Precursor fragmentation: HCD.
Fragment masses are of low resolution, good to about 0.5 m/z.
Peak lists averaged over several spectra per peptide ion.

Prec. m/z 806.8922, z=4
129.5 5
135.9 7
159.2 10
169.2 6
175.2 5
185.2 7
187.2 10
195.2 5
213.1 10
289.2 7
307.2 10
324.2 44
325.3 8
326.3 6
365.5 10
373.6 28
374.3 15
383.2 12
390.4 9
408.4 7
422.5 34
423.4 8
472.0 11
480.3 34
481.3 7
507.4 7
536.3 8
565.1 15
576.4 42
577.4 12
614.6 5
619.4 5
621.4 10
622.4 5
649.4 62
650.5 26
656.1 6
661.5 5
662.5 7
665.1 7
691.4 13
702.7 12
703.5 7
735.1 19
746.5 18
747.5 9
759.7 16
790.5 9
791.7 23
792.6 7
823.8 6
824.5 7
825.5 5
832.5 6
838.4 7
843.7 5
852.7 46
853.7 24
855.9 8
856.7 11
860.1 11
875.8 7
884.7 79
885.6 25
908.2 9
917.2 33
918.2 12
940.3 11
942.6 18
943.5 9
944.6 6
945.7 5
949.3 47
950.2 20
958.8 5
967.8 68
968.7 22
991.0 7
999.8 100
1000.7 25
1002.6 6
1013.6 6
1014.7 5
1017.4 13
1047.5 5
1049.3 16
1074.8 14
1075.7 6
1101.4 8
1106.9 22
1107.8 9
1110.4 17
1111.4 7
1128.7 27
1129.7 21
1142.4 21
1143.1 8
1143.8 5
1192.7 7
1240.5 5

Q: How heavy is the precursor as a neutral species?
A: The m/z less the proton mass (1.00728), all multiplied by 4, is 3223.540 Da.

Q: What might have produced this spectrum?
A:
#1 WHPDIPPVADVTEGELFRVEM[Oxidation]VDWTGGR [0.99]

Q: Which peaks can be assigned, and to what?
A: 159.2 (Imm-W) | 175.2 (y1) | 289.2 (y3) | 324.2 (b2) | 390.4 (y4) | 422.5 (b7²⁺) | 472.0 (b8²⁺) | 507.4 (b9²⁺) | 536.3 (b4) | 576.4 (y5) | 577.4 (y5 isotope) | 621.4 (a5) | 649.4 (b5) | 650.5 (b5 isotope) | 691.4 (y6) | 735.1 (y12²⁺) | 746.5 (b6) | 747.5 (b6 isotope) | 790.5 (y7) | 791.7 (y13²⁺) | 855.9 (y14²⁺) | 884.7 (y15²⁺) | 942.6 (b8) | 943.5 (b8 isotope) | 949.3 (y16²⁺) | 967.8 (y26³⁺) | 999.8 (y17²⁺) | 1013.6 (b9) | 1049.3 (y18²⁺) | 1106.9 (y19²⁺) | 1128.7 (b10) | 1129.7 (b10 isotope) | 1142.4 (y20²⁺)

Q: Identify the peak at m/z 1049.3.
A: Ion: y18²⁺. m/z: 1049.3. Corresponds to the last 18 residues (VTEGELFRVEMVDWTGGR), charge 2+.

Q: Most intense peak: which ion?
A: m/z 999.8 = y17²⁺; the last 17 residues (TEGELFRVEMVDWTGGR), charge 2+.

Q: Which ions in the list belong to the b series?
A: b2, b4, b5, b6, b7, b8, b9 and b10.